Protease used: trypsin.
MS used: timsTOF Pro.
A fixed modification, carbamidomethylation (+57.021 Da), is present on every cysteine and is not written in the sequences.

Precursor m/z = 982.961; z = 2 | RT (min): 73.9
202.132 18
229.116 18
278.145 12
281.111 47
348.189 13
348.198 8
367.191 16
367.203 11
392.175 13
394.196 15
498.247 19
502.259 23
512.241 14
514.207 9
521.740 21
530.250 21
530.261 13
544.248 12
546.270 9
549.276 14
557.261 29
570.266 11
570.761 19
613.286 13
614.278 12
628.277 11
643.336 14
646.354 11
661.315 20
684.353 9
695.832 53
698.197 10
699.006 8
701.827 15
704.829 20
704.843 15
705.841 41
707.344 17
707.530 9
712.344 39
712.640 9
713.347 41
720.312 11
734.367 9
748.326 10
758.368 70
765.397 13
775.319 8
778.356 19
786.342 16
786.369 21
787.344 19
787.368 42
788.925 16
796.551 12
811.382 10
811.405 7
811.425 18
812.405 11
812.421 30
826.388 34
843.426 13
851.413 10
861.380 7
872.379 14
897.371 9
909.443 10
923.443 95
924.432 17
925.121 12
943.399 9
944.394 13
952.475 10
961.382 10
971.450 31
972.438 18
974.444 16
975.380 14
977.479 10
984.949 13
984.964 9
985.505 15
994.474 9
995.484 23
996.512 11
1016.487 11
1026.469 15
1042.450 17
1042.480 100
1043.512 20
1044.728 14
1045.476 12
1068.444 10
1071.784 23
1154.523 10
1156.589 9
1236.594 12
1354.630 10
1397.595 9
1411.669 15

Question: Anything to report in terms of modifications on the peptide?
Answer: No, none.

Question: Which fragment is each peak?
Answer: y2 281.111, y3 394.196, y4 557.261, y7 826.388, y8 923.443, y9 994.474, y10 1154.523, b6 613.286, b7 712.344, b8 811.425, b9 971.450, b10 1042.480, b12 1236.594, a7 684.353, precursor-NH3²⁺ 974.444, internal AYI 348.189, internal PPTAY 530.261, internal PTAYID 661.315

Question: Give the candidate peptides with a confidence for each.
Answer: VPADTEVVCAPPTAYIDF - 99%

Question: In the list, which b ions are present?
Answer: b6, b7, b8, b9, b10 and b12.